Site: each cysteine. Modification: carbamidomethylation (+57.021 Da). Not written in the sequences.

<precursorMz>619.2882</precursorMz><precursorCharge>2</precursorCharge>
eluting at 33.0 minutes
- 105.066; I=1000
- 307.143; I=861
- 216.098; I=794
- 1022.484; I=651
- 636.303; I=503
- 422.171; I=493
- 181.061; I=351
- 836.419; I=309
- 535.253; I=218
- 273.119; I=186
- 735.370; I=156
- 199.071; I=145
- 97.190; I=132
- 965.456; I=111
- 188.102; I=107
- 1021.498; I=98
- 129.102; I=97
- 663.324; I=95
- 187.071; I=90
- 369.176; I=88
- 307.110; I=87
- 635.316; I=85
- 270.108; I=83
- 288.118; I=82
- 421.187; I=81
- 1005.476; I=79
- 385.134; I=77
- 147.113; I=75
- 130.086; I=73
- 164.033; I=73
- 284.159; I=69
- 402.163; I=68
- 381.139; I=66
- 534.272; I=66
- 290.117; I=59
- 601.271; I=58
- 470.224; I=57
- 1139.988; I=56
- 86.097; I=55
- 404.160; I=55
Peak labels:
86.10 → imm L/I
129.10 → y1-H2O
130.09 → y1-NH3
147.11 → y1
187.07 → GE internal
188.10 → a2
199.07 → b2-NH3
216.10 → b2
270.11 → GET-H2O internal
273.12 → b3
288.12 → GET internal
290.12 → y2-NH3
307.14 → y2
385.13 → b4-NH3
402.16 → b4
404.16 → y3-H2O
422.17 → y3
535.25 → y4
636.30 → y5
735.37 → y6
836.42 → y7
965.46 → y8
1022.48 → y9
Candidates, best first:
- SQGETVTIN(+0.98)CK (secure)
Modified residues: deamidation on N9
Formula: C49H84N14O21S
Monoisotopic mass: 1236.5656 Da
Precursor error: -3.0 ppm
Bond coverage: 9 of 10
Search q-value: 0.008
Neutral mass: 1236.562 Da

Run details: Origin (species): Loxodonta africana. The protein sample was treated with trypsin for digestion. Fragment spectra were generated by HCD and measured on Q Exactive Plus.